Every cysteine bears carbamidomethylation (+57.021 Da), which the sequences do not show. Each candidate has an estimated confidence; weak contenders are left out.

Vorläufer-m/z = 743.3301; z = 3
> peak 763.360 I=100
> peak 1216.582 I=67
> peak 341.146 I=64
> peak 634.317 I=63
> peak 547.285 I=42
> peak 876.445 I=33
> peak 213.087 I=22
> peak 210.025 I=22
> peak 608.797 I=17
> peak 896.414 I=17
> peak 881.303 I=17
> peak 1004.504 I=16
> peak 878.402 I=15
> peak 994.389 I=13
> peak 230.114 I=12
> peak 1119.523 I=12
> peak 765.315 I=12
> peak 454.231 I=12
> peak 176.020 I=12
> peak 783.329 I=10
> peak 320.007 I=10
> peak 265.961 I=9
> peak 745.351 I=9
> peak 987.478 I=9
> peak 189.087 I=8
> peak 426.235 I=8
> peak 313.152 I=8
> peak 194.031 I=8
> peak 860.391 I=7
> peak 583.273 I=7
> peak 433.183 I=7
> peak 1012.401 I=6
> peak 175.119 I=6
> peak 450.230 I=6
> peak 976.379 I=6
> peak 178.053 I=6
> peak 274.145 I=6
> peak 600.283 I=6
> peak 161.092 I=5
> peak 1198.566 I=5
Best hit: TSGSSS[+79.9663]PNTIPDQIESPTSSR (confidence 60%); alternatively TSGSS[+79.9663]SPNTIPDQIESPTSSR (confidence 20%); alternatively TSGS[+79.9663]SSPNTIPDQIESPTSSR (confidence 15%)
Same sequence; the site is what is uncertain.
Protein: BTB/POZ and MATH domain-containing protein 6 (BPM6, A1L4W5)
Residues: 8-28
Organism: Arabidopsis thaliana
Measured neutral mass: 2226.968 Da
Peak assignments (best match): 161.09 a2, 175.12 y1, 189.09 b2, 213.09 int. PD, 274.15 y5++, 313.15 int. PNT, 341.15 int. PDQ, 426.24 int. PNTI, 450.23 y4, 454.23 int. IPDQ, 547.29 y5, 583.27 int. PDQIE, 600.28 y11-NH3++, 608.80 y11++, 634.32 y6, 745.35 y7-H2O, 763.36 y7, 876.45 y8, 881.30 b9-H2O, 987.48 y9-NH3, 994.39 b10-H2O, 1004.50 y9, 1012.40 b10, 1119.52 y10, 1198.57 y11-H2O, 1216.58 y11

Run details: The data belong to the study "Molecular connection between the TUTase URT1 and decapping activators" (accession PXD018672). The sample originates from Arabidopsis thaliana.